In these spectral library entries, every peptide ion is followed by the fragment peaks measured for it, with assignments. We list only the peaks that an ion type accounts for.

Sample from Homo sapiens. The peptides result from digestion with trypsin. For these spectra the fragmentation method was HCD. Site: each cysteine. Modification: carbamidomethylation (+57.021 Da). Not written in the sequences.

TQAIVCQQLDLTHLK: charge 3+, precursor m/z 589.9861
```text
    1354.7152: 12% (y11+)
    1255.6389: 16% (y10+)
    1095.6104: 37% (y9+)
    1078.5830: 39% (y9-NH3+)
    967.5555: 51% (y8+)
    839.4974: 79% (y7+)
    726.4144: 100% (y6+)
    678.3567: 16% (y11++ iso1)
    677.8591: 13% (y11++)
    611.3889: 42% (y5+)
    513.3026: 16% (b5+)
    498.3029: 34% (y4+)
    475.2773: 11% (y8-H2O++)
    417.1556: 13% (internal CQQ)
    414.2341: 19% (b4+)
    397.2558: 33% (y3+)
    386.2425: 12% (a4+)
    352.1964: 11% (internal LTH)
    301.1502: 72% (b3+)
    289.0962: 17% (internal CQ)
    260.1957: 12% (y2+)
    260.1080: 13% (internal VC)
    251.1510: 16% (internal HL)
    239.1134: 13% (internal TH)
    230.1131: 96% (b2+)
    212.1028: 16% (b2-H2O+)
    185.1286: 49% (internal AI)
    157.1336: 31% (internal AI-CO)
    147.1132: 12% (y1+)
    133.0430: 14% (imm. C(cam))
    129.1025: 12% (y1-H2O+)
```
ID confidence: 0.99